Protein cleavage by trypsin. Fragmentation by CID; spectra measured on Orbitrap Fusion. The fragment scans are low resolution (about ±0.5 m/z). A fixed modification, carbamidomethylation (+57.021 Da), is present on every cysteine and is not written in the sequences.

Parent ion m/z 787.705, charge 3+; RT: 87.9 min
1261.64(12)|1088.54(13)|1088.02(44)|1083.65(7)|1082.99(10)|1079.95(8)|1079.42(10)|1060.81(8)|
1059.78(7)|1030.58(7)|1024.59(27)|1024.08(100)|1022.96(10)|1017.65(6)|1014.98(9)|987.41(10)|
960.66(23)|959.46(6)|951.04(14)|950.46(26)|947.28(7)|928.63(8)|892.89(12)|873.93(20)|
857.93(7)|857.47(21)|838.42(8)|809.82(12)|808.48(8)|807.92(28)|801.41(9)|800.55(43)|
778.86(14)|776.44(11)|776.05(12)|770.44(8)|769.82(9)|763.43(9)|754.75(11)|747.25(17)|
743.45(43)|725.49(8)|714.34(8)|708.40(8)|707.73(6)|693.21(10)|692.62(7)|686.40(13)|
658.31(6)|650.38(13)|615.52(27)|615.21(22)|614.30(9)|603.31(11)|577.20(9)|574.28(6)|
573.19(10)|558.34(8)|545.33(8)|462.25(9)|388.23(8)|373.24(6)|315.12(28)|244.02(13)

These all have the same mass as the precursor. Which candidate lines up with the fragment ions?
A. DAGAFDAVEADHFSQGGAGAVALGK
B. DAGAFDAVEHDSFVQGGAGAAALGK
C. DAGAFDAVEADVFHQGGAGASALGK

DAGAFDAVEADHFSQGGAGAVALGK, option A. Counting the matched b and y ions gives 28 for A, 19 for B and 21 for C.

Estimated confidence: 99%
Marked peaks: 388.23 y4; 558.34 y6; 615.52 y7; 686.40 y8; 743.45 y9; 800.55 y10; 928.63 y11; 650.38 y14^2; 707.73 y15^2; 807.92 y17^2; 857.47 y18^2; 892.89 y19^2; 950.46 y20^2; 1024.08 y21^2; 1059.78 y22^2; 1088.02 y23^2; 244.02 b3; 315.12 b4; 462.25 b5; 577.20 b6; 747.25 b8; 947.28 b10; 809.82 b16^2; 838.42 b17^2; 873.93 b18^2; 987.41 b21^2; 1022.96 b22^2; 725.49 y9-H2O; 801.41 y10 iso1